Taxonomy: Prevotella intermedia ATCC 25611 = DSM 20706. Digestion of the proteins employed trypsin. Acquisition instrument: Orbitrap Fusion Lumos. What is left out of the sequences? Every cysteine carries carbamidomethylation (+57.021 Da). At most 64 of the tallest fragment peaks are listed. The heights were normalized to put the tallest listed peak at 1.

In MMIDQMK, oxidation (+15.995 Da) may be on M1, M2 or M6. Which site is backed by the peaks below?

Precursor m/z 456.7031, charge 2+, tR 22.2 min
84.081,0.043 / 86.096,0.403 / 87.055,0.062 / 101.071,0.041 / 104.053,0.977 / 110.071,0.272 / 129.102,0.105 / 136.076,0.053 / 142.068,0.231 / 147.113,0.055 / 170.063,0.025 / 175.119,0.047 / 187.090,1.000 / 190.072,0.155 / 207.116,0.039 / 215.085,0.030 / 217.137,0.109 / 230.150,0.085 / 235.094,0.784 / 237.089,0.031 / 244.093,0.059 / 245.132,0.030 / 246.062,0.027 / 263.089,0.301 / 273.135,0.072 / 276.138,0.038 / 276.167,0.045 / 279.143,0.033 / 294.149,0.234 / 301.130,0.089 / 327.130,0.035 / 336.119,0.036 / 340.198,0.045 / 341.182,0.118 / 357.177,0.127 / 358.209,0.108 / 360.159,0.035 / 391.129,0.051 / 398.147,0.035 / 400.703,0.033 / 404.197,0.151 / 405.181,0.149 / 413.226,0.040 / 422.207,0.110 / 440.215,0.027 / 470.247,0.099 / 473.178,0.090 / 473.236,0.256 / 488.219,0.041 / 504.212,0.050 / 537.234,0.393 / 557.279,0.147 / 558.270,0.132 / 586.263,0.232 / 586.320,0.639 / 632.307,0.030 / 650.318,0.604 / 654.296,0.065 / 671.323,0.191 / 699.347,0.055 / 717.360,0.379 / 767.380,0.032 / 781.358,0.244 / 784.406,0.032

The modification is assigned to M6: MMIDQM[Oxidation]K. A fit to b2 at 263.089, y4 at 537.234 and y5 at 650.318 is obtained with M6 and not with M2. Take b2 at 263.089, y4 at 537.234 and y5 at 650.318: this evidence fits M6 and not M1.

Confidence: 0.99
Labelled peaks:
84.081,Imm-K-NH3
86.096,Imm-L/I
101.071,Imm-Q
104.053,Imm-M
129.102,y1-H2O
147.113,y1
217.137,int MI-CO
230.150,y2-CH4SO
235.094,a2
244.093,int DQ
245.132,int MI
263.089,b2
276.138,y2-H2O
294.149,y2
357.177,int IDQ
358.209,y3-CH4SO
360.159,int MID
391.129,int DQM[Oxidation]
404.197,y3-H2O
405.181,y3-NH3
422.207,y3
473.236,y4-CH4SO
488.219,int MIDQ
504.212,int IDQM[Oxidation]
537.234,y4
586.320,y5-CH4SO
632.307,y5-H2O
650.318,y5
717.360,y6-CH4SO
781.358,y6
Probable second peptide in the scan: HYDGLLNSGHTR, 3+, precursor 457.22. Ions: y1 175.119, y2 276.167, b2 301.130, y3 413.226, y4 470.247, b4 473.178, y5 557.279, b5 586.263, y6 671.323, b6 699.347, y7 784.406